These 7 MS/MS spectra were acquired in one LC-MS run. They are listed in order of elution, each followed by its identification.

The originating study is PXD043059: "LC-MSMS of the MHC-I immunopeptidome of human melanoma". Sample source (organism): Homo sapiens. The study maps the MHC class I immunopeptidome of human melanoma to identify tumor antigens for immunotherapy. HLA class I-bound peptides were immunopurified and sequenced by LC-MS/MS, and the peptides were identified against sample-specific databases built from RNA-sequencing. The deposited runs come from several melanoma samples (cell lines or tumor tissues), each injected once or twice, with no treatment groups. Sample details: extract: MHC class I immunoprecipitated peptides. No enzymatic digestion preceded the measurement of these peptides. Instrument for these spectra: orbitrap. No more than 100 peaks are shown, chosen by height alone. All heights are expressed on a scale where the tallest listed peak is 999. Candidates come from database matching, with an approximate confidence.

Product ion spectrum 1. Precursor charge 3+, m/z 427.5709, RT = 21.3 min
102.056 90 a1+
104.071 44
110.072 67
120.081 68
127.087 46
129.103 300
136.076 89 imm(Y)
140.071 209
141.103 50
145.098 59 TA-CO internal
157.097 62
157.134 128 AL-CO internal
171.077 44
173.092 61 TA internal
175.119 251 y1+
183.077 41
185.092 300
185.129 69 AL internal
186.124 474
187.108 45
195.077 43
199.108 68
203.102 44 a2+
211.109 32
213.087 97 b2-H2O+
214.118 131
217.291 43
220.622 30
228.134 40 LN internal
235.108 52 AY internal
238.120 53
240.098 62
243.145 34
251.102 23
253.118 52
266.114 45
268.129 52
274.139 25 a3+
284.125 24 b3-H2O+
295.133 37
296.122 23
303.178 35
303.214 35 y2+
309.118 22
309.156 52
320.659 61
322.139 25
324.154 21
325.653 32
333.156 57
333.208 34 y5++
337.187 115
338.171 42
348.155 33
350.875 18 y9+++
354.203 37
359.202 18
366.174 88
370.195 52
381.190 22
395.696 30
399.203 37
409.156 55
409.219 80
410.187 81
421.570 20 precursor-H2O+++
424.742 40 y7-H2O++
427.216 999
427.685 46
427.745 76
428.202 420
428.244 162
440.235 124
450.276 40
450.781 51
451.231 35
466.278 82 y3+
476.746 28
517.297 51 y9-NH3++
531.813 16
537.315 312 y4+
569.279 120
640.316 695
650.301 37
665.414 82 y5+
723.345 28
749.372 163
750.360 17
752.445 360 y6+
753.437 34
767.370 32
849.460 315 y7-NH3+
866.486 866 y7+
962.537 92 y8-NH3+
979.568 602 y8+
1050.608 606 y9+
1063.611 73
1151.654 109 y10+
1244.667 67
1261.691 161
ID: ETALNSKAYKR
Reliability: 0.99
Molecular formula: C55H93N17O18
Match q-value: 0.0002
Organism: Homo sapiens

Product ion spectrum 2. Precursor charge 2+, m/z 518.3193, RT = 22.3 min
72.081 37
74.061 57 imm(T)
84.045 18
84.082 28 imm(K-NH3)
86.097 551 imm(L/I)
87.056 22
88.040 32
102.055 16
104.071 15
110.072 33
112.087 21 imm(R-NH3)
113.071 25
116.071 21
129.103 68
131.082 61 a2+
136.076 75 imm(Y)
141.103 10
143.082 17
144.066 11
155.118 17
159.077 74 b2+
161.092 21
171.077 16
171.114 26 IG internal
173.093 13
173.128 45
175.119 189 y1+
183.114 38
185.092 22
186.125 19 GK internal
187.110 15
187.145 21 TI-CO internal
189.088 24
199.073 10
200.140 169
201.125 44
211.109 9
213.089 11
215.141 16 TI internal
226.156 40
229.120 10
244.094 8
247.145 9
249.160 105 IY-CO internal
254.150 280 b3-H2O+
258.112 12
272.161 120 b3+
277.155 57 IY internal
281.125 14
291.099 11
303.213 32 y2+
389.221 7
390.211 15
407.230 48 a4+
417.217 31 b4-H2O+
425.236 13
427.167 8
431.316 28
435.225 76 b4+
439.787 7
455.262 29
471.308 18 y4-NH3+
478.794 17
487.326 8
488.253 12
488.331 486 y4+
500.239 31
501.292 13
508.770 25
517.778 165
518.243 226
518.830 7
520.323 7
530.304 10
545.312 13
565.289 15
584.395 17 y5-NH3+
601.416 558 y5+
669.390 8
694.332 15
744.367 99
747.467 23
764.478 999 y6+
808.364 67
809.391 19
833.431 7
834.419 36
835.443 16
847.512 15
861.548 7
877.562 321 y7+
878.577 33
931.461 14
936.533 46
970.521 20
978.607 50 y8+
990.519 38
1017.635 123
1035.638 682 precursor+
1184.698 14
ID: GTIYIGKKR
Reliability: 0.99
Molecular formula: C47H82N14O12
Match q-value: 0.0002
Organism: Homo sapiens

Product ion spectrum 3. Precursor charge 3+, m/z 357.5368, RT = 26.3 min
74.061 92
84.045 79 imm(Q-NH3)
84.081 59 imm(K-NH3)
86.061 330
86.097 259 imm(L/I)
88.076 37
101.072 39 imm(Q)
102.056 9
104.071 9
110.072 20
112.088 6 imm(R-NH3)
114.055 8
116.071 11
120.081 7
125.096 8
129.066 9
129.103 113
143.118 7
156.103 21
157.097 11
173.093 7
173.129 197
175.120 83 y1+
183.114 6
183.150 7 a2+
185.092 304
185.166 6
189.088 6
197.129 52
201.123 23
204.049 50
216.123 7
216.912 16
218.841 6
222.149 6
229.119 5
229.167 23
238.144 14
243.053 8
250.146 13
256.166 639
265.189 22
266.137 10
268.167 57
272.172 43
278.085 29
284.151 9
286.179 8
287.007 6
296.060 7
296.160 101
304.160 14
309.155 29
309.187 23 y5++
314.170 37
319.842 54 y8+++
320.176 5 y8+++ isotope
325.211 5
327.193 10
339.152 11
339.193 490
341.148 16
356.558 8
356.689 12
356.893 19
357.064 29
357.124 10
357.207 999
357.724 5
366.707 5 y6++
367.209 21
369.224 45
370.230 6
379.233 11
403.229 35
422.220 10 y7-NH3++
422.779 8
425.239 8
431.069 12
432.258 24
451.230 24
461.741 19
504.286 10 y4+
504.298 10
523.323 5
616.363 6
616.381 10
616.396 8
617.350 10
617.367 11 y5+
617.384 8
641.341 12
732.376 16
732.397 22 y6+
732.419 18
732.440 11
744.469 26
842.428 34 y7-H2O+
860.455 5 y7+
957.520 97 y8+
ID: LPQDISNKR
Reliability: 0.90
Molecular formula: C45H79N15O15
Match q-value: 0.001
Organism: Homo sapiens

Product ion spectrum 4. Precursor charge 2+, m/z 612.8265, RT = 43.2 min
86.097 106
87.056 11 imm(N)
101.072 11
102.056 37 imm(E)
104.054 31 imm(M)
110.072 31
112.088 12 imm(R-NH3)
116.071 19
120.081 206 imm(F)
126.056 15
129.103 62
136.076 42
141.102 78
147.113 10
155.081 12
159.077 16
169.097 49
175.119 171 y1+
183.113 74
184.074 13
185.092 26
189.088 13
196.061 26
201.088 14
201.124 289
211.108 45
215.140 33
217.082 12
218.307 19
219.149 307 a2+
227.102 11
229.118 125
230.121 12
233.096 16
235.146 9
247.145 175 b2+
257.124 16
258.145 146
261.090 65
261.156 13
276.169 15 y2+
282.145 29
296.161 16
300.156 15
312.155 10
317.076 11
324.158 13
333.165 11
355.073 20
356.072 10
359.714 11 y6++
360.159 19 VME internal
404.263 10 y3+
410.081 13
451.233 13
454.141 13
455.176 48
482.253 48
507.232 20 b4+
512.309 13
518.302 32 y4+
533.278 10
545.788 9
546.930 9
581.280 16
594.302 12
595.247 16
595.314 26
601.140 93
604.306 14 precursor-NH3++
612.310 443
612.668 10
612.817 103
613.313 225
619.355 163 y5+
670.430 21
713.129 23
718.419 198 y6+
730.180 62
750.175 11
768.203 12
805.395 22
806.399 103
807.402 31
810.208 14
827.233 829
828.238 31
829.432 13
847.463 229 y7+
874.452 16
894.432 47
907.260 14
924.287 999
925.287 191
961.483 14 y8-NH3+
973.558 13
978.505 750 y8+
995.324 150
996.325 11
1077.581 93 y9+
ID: FVMEVTNKTR
Reliability: 0.99
Molecular formula: C53H89N15O16S
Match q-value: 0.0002
Organism: Homo sapiens

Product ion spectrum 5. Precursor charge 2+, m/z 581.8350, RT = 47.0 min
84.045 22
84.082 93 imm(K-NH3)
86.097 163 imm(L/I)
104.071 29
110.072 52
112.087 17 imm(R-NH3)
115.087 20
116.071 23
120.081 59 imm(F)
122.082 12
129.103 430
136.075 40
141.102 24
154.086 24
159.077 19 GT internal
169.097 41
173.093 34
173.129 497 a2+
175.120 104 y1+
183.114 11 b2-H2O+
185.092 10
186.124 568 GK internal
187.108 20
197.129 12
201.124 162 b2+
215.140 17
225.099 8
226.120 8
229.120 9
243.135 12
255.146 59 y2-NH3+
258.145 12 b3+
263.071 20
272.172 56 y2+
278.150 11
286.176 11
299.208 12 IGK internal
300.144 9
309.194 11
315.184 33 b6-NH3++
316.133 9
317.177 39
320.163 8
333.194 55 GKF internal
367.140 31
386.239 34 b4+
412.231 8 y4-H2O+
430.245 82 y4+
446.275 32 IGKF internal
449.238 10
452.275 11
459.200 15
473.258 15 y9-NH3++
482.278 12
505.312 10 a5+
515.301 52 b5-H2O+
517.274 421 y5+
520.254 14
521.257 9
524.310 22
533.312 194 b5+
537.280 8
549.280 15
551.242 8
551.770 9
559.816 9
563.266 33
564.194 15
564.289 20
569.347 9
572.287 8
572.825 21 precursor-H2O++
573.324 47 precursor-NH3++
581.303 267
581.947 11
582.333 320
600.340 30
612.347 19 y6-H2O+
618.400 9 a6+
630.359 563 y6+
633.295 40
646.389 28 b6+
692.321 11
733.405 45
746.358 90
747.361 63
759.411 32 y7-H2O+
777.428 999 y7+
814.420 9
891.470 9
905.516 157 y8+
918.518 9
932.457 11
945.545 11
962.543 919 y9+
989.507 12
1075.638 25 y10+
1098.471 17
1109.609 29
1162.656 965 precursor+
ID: SIGKFISGTPR
Reliability: 0.99
Molecular formula: C52H87N15O15
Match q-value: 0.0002
Organism: Homo sapiens

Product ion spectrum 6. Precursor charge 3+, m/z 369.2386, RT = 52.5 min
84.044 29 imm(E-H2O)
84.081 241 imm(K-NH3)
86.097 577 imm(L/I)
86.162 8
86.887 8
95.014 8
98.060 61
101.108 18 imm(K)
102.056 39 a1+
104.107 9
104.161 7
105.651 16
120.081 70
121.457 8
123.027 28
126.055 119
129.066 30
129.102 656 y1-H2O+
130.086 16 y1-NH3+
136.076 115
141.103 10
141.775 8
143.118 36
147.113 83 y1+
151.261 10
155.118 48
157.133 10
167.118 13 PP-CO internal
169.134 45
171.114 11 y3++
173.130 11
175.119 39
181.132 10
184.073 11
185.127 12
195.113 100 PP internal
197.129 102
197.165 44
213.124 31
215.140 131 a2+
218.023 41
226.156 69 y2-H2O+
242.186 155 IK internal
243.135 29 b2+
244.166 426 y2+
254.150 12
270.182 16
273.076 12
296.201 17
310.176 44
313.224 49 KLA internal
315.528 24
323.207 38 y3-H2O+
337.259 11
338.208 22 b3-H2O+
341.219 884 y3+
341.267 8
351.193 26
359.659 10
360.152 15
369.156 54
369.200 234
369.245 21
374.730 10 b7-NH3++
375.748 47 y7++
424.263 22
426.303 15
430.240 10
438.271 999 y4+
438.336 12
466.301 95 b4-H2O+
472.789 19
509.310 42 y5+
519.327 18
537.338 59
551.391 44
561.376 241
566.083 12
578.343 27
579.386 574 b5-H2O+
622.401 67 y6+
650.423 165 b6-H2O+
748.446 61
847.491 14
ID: EIIKLAPPPK
Reliability: 0.99
Molecular formula: C53H92N12O13
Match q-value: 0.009
Organism: Homo sapiens

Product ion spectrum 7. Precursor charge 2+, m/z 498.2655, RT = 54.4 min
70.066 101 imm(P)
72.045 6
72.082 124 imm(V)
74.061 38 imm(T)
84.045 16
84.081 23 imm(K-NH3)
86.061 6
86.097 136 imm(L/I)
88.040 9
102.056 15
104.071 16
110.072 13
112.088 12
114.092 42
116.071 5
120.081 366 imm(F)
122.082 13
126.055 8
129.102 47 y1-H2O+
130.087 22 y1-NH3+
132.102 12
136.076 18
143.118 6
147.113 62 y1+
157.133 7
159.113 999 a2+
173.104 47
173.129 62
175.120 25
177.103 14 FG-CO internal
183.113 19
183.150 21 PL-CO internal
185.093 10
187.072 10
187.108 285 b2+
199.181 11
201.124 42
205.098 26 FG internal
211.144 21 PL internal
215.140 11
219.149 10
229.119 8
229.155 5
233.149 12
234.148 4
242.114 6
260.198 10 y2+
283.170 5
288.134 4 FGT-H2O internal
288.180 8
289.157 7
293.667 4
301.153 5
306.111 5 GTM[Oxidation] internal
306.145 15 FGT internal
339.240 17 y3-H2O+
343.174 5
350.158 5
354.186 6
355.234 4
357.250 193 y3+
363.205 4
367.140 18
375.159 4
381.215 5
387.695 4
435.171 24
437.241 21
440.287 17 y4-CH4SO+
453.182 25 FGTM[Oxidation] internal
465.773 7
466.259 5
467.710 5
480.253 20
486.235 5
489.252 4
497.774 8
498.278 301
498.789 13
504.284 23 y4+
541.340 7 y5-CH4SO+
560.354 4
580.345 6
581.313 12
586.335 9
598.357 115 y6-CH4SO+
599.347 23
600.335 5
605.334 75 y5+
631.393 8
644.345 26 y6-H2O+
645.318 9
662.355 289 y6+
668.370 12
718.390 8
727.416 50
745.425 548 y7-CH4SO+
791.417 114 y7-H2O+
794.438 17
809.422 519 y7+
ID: SVFGTM[Oxidation]PLK
Reliability: 0.99
Molecular formula: C45H74N10O13S
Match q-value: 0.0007
Organism: Homo sapiens